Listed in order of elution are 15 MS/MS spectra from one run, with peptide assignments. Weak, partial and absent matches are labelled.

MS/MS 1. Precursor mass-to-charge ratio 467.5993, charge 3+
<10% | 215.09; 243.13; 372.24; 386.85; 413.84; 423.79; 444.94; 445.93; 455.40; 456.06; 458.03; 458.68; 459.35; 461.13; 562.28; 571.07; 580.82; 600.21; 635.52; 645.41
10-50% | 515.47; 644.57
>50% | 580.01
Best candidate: IQ(deam)ETRPLSATKR (good)
Mods: deamidation on Q2; Chemical formula: C59H105N19O20; Mass error: -1.6 ppm; Observed mass: 1399.776 Da; Residues the ladder does not order: T4-L7, S8-R12
Peaks accounted for: 215.09: a2 | 243.13: b2 | 515.47: y9++ | 562.28: y5 | 571.07: y10-H2O++ | 580.01: y10++ | 635.52: y11-H2O++ | 644.57: y11++

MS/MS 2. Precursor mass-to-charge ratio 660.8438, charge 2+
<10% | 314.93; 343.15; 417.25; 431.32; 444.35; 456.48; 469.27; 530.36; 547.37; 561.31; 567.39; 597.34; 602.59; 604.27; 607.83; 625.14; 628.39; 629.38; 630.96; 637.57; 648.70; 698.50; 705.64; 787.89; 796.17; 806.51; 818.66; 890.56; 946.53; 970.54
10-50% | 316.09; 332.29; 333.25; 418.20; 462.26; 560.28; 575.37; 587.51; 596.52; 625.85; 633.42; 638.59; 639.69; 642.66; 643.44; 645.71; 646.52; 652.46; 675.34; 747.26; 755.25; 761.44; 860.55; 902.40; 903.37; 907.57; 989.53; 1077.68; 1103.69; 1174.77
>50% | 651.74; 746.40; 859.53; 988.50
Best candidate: FK(cam)EIADEVNAK (tentative); else (cam)-FKEIADEVNAK (speculative)
Observed mass: 1319.673 Da
Peaks accounted for under the best match: 332.29: y3 | 333.25: b2 | 431.32: y4 | 444.35: b3-H2O | 462.26: b3 | 547.37: a4 | 560.28: y5 | 561.31: y5 isotope | 575.37: b4 | 587.51: y10++ | 628.39: b5-H2O | 629.38: b5-NH3 | 651.74: parent-H2O++ | 675.34: y6 | 746.40: y7 | 747.26: y7 isotope | 761.44: b6 | 859.53: y8 | 860.55: y8 isotope | 890.56: b7 | 970.54: y9-H2O | 988.50: y9 | 1103.69: b9

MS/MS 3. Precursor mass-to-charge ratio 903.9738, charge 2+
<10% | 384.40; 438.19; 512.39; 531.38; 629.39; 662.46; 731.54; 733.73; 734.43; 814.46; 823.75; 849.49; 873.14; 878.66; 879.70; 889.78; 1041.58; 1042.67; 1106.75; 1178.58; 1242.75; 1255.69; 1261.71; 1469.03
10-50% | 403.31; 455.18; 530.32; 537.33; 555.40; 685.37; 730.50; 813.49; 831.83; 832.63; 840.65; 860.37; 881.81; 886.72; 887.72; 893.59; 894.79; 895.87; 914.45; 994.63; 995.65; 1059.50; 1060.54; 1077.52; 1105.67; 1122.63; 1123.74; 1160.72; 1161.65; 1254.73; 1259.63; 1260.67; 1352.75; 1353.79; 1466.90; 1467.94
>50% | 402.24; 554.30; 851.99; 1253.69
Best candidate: (cam)-SPVNVMQTYTVKPGTK (fair)
Observed mass: 1805.933 Da
Peaks accounted for: 384.40: y4-H2O | 402.24: y4 | 403.31: y4 isotope | 438.19: b4-NH3 | 455.18: b4 | 512.39: y5-H2O | 530.32: y5 | 531.38: y5 isotope | 537.33: b5-NH3 | 554.30: b5 | 555.40: b5 isotope | 629.39: y6 | 685.37: b6 | 730.50: y7 | 731.54: y7 isotope | 813.49: b7 | 814.46: b7 isotope | 893.59: y8 | 914.45: b8 | 994.63: y9 | 995.65: y9 isotope | 1059.50: b9-H2O | 1077.52: b9 | 1122.63: y10 | 1123.74: y10 isotope | 1178.58: b10 | 1253.69: y11 | 1254.73: y11 isotope | 1259.63: b11-H2O | 1352.75: y12 | 1466.90: y13 | 1467.94: y13 isotope

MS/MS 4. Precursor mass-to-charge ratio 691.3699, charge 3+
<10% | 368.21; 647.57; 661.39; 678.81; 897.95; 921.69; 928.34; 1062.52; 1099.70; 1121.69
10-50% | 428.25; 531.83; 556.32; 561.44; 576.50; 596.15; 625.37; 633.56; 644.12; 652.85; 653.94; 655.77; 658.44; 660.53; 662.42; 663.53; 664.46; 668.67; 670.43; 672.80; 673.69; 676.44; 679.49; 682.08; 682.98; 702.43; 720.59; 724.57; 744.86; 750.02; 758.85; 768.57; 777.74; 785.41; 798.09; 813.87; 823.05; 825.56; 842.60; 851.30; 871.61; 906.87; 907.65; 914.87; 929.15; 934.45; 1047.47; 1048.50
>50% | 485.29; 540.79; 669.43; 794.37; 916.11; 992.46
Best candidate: SGSVFM(ox)KPAAPGTGVIAGGPVR (firm)
Mods: oxidation on M6; Chemical formula: C91H150N26O27S; Mass error: -0.3 ppm; Observed mass: 2071.088 Da; Residues the ladder does not order: G2-V4, P8-A9, P11-T13, G19-R22
Peaks accounted for: 428.25: y4 | 485.29: y5 | 540.79: y12++ | 556.32: y6 | 576.50: y13++ | 652.85: b14++ | 660.53: y15++ | 662.42: y21+++ | 669.43: y7 | 670.43: y7 isotope | 702.43: b15++ | 724.57: y16++ | 750.02: b16-H2O++ | 758.85: b16++ | 768.57: y8 | 794.37: b17++ | 798.09: y17++ | 823.05: b18++ | 825.56: y9 | 842.60: b19-H2O++ | 871.61: y18++ | 992.46: b10

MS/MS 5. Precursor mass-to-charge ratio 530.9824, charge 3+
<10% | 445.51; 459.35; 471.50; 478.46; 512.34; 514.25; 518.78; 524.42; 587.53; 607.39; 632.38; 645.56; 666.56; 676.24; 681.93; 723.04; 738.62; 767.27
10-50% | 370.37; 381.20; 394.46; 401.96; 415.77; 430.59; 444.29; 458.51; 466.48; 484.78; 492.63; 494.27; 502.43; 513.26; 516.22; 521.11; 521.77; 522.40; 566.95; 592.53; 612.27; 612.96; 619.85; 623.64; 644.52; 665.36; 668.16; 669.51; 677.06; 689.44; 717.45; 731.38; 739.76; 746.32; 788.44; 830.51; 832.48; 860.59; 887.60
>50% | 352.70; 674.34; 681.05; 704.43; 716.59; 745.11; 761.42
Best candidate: VNAHPVIVGPITFVK (firm)
Mods: none; Chemical formula: C76H123N19O18; Mass error: -2.5 ppm; Observed mass: 1589.925 Da; Residues the ladder does not order: V1-N2, A3-I7, T12-V14
Peaks accounted for: 352.70: y6++ | 381.20: y7++ | 415.77: b8++ | 444.29: b9++ | 494.27: y4 | 607.39: y5 | 689.44: y13++ | 704.43: y6 | 723.04: b14++ | 731.38: b7 | 761.42: y7 | 830.51: b8 | 860.59: y8 | 887.60: b9

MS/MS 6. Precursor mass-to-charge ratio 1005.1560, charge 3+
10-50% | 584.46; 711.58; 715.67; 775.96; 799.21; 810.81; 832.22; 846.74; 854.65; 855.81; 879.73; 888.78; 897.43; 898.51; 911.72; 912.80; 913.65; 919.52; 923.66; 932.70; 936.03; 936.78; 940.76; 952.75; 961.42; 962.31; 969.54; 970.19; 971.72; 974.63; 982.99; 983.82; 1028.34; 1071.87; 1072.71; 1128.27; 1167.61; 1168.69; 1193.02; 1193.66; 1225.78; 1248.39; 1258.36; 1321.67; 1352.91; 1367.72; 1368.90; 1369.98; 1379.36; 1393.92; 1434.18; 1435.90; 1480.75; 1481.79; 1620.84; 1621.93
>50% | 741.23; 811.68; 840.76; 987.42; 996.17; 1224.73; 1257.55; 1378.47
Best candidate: VTNK(cm)EELSLAYSPGVAEPC(cam)KDIYEDK (speculative)
Observed mass: 3012.446 Da
Peaks accounted for: 584.46: y9++ | 810.81: y14++ | 854.65: y15++ | 936.03: y16++ | 971.72: y17++ | 1028.34: y18++ | 1071.87: y19++ | 1128.27: y20++ | 1167.61: y9 | 1168.69: y9 isotope | 1193.02: y21++ | 1257.55: y22++ | 1367.72: y11 | 1368.90: y11 isotope | 1434.18: b25++ | 1620.84: y14 | 1621.93: y14 isotope

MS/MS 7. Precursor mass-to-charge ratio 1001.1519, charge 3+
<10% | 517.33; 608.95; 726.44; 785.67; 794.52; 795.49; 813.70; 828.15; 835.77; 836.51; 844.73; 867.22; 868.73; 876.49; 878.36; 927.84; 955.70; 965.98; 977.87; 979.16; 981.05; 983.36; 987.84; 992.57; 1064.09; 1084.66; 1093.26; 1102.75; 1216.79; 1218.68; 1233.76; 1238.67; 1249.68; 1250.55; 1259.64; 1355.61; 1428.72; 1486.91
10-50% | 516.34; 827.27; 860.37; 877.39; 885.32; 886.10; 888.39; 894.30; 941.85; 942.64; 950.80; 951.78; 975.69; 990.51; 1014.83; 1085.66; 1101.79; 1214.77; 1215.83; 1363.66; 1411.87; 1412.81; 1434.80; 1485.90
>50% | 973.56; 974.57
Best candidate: N(deam)NAGTGHAALC(cam)ELNYTVLQPDGSIDIEK (speculative); else NN(deam)AGTGHAALC(cam)ELNYTVLQPDGSIDIEK (speculative); else NNAGTGHAALC(cam)ELN(deam)YTVLQPDGSIDIEK (speculative); else NNAGTGHAALC(cam)ELNYTVLQPDGSIDIEK selected as M+1 (speculative)
Observed mass: 3000.434 Da
Peaks accounted for under the best match: 516.34: b6 | 517.33: b6 isotope | 794.52: b15++ | 795.49: b9 | 876.49: y8 | 885.32: b17-H2O++ | 894.30: y16-H2O++ or b17++ | 950.80: b18++ | 955.70: y9-H2O | 973.56: y9 | 974.57: y9 isotope | 1084.66: y10-NH3 | 1101.79: y10 | 1102.75: y10 isotope | 1214.77: y11 | 1215.83: y11 isotope | 1249.68: b24++ | 1363.66: b26++ | 1434.80: y27-H2O++

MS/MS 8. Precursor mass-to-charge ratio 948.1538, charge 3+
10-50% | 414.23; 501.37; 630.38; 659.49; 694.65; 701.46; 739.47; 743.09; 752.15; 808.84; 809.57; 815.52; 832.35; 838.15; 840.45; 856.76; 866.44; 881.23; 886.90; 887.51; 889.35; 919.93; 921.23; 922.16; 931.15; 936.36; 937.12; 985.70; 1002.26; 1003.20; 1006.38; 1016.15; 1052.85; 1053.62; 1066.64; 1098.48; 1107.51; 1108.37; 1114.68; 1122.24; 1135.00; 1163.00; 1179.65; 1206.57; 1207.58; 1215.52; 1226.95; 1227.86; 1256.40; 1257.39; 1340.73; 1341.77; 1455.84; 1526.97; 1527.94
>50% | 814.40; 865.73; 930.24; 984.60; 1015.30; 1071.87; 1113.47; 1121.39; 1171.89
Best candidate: SPFGGGVHTPELHADNLEGILAQ(deam)SPGLK (good)
Mods: deamidation on Q23; Chemical formula: C126H196N34O41; Mass error: +3.5 ppm; Observed mass: 2841.440 Da; Residues the ladder does not order: S1-P2, G5-V7, P10-E11, G19-I20, P25-K28
Peaks accounted for: 414.23: y4 | 501.37: y5 | 630.38: y6 | 694.65: b14++ | 701.46: y7 | 739.47: b8 | 743.09: b15-H2O++ | 752.15: b15++ | 808.84: b16++ | 814.40: y8 | 815.52: y8 isotope | 832.35: y16++ | 838.15: y25+++ | 840.45: b9 | 865.73: b17++ | 886.90: y26+++ | 889.35: y17++ | 930.24: b18++ | 984.60: y10 | 985.70: y10 isotope | 1002.26: y19++ | 1015.30: b20++ | 1052.85: y20++ | 1066.64: b11 | 1071.87: b21++ | 1107.51: b22++ | 1113.47: y11 | 1121.39: y21++ | 1171.89: b23++ | 1179.65: b12 | 1215.52: b24++ | 1227.86: y24++ | 1256.40: y25++ | 1340.73: y13 | 1341.77: y13 isotope | 1455.84: y14 | 1526.97: y15 | 1527.94: y15 isotope

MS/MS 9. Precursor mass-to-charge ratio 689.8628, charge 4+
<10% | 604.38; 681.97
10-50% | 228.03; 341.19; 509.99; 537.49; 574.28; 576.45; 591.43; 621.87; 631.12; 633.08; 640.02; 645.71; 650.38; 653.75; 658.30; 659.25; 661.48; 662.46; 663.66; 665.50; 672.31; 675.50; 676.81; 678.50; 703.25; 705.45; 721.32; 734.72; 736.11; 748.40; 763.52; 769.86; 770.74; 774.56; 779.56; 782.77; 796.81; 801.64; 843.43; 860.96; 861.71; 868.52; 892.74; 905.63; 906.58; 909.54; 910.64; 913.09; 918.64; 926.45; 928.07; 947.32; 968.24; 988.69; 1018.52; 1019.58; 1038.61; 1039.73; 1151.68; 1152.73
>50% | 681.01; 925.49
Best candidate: NRVDGYVTNKLPLSYN(deam)GTIIDQFK (good)
Mods: deamidation on N16; Chemical formula: C124H194N32O39; Mass error: +1.4 ppm; Observed mass: 2755.422 Da; Residues the ladder does not order: N1-Y6, V7-T8, N9-L11, P12-L13, I20-K24
Peaks accounted for: 631.12: b11++ | 650.38: y5 | 705.45: b6 | 736.11: b13++ | 763.52: y6 | 779.56: b14++ | 860.96: b15++ | 905.63: b8 | 918.64: b16++ | 947.32: b17++

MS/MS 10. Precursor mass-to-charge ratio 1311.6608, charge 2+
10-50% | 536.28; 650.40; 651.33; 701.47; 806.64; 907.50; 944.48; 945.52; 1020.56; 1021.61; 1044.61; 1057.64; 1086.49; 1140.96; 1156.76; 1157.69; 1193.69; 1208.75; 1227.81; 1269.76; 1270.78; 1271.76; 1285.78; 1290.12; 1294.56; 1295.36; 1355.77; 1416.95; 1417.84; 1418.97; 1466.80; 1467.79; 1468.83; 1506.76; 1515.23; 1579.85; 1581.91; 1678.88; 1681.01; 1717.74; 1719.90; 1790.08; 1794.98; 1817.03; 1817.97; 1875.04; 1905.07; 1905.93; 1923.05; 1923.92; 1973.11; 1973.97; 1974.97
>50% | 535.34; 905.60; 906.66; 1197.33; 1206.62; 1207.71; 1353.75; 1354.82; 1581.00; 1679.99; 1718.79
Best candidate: TELKNDQDVLIFGEDVGVN(deam)GGVFR (good)
Mods: deamidation on N19; Chemical formula: C115H180N30O40; Mass error: +3.7 ppm; Observed mass: 2621.307 Da; Residues the ladder does not order: T1-D6, Q7-D8, G13-E14, G17-V18, G20-R24
Peaks accounted for: 535.34: y5 | 536.28: y5 isotope | 650.40: y6 | 701.47: b6 | 806.64: y8 | 905.60: y9 | 944.48: b8 | 1020.56: y10 | 1044.61: b19++ | 1156.76: b10 | 1206.62: y12 | 1207.71: y12 isotope | 1269.76: b11 | 1353.75: y13 | 1354.82: y13 isotope | 1466.80: y14 | 1579.85: y15 | 1678.88: y16 | 1717.74: b15 | 1718.79: b15 isotope | 1817.03: b16 | 1817.97: b16 isotope | 1905.07: y18-NH3 | 1905.93: y18-NH3 isotope | 1973.11: b18

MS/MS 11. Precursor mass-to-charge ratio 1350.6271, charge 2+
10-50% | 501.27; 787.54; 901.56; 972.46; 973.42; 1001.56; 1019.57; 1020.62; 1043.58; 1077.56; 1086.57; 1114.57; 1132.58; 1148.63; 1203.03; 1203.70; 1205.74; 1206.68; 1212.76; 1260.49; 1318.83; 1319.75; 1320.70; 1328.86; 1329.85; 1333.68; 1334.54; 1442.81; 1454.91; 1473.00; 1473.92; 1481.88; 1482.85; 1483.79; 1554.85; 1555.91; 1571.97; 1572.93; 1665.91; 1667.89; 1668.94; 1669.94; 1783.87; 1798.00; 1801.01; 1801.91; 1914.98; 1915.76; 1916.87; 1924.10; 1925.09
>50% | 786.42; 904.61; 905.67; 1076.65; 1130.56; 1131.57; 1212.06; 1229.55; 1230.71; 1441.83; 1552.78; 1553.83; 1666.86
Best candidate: YDC(cam)PLETGVIAYLEGN(deam)GSHTIAYR (good)
Mods: carbamidomethylation on C3 and deamidation on N16; Chemical formula: C119H178N30O40S; Mass error: -5.2 ppm; Observed mass: 2699.240 Da; Residues the ladder does not order: Y1-D2, C3-V9, G17-R24
Peaks accounted for: 904.61: y8 | 905.67: y8 isotope | 1001.56: y9-H2O | 1019.57: y9 | 1076.65: y10 | 1077.56: y10 isotope | 1130.56: b10-H2O | 1131.57: b10-H2O isotope | 1148.63: b10 | 1205.74: y11 | 1206.68: y11 isotope | 1212.06: y22++ | 1318.83: y12 | 1481.88: y13 | 1552.78: y14 | 1665.91: y15

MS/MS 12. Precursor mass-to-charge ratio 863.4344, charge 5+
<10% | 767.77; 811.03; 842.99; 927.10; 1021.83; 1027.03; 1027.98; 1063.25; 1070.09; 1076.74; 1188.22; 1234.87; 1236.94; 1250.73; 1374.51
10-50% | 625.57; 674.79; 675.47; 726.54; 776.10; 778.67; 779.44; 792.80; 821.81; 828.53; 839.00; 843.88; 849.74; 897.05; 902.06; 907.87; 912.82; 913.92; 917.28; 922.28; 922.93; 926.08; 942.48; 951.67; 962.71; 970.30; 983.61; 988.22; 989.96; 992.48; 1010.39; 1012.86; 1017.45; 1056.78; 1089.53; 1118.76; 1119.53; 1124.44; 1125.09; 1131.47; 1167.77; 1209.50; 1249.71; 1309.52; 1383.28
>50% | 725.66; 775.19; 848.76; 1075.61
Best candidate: TFVTYTTQFGSLDNQFKPLGQDQFVTVPDGVAHFLEHK selected as M+1 (fair)
Observed mass: 4312.136 Da (M+1 peak)
Peaks accounted for: 625.57: y11++ | 725.66: y13++ | 775.19: y14++ | 821.81: y22+++ | 848.76: y15++ | 926.08: b16++ | 942.48: b8 | 989.96: b17++ or y26+++ | 1075.61: y29+++ | 1089.53: b9 | 1167.77: y21++ | 1249.71: y11 | 1250.73: y11 isotope

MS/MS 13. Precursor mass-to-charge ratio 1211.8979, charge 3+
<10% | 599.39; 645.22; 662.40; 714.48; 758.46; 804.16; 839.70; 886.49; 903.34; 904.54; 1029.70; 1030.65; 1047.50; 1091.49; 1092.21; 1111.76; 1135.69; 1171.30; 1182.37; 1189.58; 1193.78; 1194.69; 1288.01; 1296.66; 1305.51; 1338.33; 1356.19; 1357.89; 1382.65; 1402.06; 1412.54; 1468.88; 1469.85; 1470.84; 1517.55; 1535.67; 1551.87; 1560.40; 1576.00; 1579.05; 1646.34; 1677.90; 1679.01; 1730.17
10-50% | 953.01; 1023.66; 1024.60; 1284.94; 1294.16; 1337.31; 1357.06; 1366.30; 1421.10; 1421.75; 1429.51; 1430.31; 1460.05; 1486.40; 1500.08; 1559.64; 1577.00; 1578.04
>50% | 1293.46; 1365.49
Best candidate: IDNGDFLQGSPFC(cam)N(deam)YLIAHSGSSQPLVDFYNR selected as M+1 (tentative); else IDNGDFLQGSPFC(cam)NYLIAHSGSSQ(deam)PLVDFYNR selected as M+1 (speculative)
Observed mass: 3632.672 Da (M+1 peak)
Peaks accounted for under the best match: 599.39: y4 | 645.22: b6-NH3 | 662.40: b6 | 714.48: y5 | 839.70: y15++ | 903.34: b8 | 904.54: b8 isotope | 1023.66: y8 | 1024.60: y8 isotope | 1047.50: b10 | 1091.49: y19++ | 1284.94: y22-H2O++ or y22-NH3++ | 1293.46: y22++ | 1305.51: b24++ | 1337.31: y23++ | 1357.06: y24-H2O++ or y24-NH3++ | 1365.49: y24++ | 1382.65: y12 | 1421.10: y25-H2O++ or y25-NH3++ | 1429.51: y25++ | 1460.05: b27++ | 1486.40: y26++ | 1559.64: y27++ | 1677.90: y15 | 1679.01: y15 isotope

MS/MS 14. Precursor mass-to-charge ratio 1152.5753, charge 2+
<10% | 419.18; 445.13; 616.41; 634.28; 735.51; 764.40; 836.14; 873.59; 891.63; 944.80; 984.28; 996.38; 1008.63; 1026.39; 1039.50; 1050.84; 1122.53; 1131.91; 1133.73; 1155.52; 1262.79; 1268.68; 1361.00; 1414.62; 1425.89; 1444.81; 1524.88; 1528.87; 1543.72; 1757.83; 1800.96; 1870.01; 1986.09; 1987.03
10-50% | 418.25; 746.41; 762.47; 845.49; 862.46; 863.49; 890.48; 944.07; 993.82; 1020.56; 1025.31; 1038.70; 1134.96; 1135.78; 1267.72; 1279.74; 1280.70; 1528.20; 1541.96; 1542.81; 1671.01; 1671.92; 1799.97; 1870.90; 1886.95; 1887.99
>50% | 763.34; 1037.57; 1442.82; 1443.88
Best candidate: (cam)-FNVSEEVYEIFQNTMLKR (good)
Mods: carbamidomethylation on the N-terminus; Chemical formula: C103H158N26O32S; Mass error: +4.5 ppm; Observed mass: 2303.136 Da; Residues the ladder does not order: E9-I10, N13-T14, M15-R18
Peaks accounted for: 418.25: b3 | 419.18: b3 isotope | 616.41: b5-H2O | 634.28: b5 | 735.51: a6 | 746.41: b6-NH3 | 762.47: y6 | 763.34: b6 | 764.40: b6 isotope | 836.14: y13++ | 845.49: b7-NH3 | 862.46: b7 | 863.49: b7 isotope | 873.59: y7-NH3 | 890.48: y7 | 891.63: y7 isotope | 944.07: y15++ | 993.82: y16++ | 1008.63: b8-NH3 | 1020.56: y8-NH3 | 1037.57: y8 | 1038.70: y8 isotope | 1050.84: y17++ | 1133.73: y9-NH3 | 1262.79: y10-NH3 | 1267.72: b10 | 1268.68: b10 isotope | 1279.74: y10 | 1280.70: y10 isotope | 1414.62: b11 | 1425.89: y11-NH3 | 1442.82: y11 | 1443.88: y11 isotope | 1541.96: y12 | 1542.81: b12 | 1543.72: b12 isotope | 1671.01: y13 | 1671.92: y13 isotope | 1757.83: b14 | 1799.97: y14 | 1800.96: y14 isotope | 1870.01: y15-NH3 | 1870.90: b15-H2O | 1886.95: y15 | 1887.99: y15 isotope | 1986.09: y16 | 1987.03: y16 isotope

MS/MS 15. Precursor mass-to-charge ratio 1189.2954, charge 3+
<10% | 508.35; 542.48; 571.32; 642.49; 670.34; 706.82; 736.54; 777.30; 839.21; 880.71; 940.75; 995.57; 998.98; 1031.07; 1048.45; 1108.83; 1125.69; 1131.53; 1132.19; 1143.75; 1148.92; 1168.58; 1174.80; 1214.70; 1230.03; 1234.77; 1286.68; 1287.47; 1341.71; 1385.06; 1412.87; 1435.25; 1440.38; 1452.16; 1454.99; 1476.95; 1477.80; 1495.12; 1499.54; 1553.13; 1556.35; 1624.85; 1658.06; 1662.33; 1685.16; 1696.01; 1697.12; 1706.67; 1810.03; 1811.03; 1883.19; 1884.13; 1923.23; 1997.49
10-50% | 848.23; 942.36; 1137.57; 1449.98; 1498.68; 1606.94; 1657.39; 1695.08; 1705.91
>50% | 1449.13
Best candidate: (cam)-VPTTDVPLDLYLSVLGMPGQTAYHGLLDIGQPK (fair); else VPTTD(cam)VPLDLYLSVLGMPGQTAYHGLLDIGQPK (speculative)
Observed mass: 3564.864 Da
Peaks accounted for under the best match: 542.48: y5 | 571.32: b5 | 642.49: a6 | 670.34: b6 | 848.23: y16++ | 880.71: b8 | 940.75: y9 | 942.36: y18++ | 995.57: b9 | 1048.45: y20++ | 1108.83: b10 | 1137.57: y32+++ | 1230.03: y23++ | 1412.87: y13 | 1449.13: y27++ | 1498.68: y28++ | 1695.08: y16 | 1696.01: y16 isotope | 1883.19: y18 | 1884.13: y18 isotope

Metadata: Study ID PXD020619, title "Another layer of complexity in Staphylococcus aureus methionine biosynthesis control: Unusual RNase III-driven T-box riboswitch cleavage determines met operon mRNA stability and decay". Sample origin: Staphylococcus aureus subsp. aureus str. Newman. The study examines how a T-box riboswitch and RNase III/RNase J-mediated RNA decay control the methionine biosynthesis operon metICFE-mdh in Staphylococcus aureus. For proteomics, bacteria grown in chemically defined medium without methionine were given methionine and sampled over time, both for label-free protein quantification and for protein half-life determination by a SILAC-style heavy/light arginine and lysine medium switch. Sample conditions: strain: Newman; material: cells; medium: chemically defined medium without methionine; treatment: methionine addition after methionine deprivation; dose: 10 mM methionine; time: 240 min after methionine addition; method: Orbitrap Elite, label-free. The proteins underwent trypsin digestion. The fragmentation method was CID. Fragment m/z values are accurate only to about 0.5.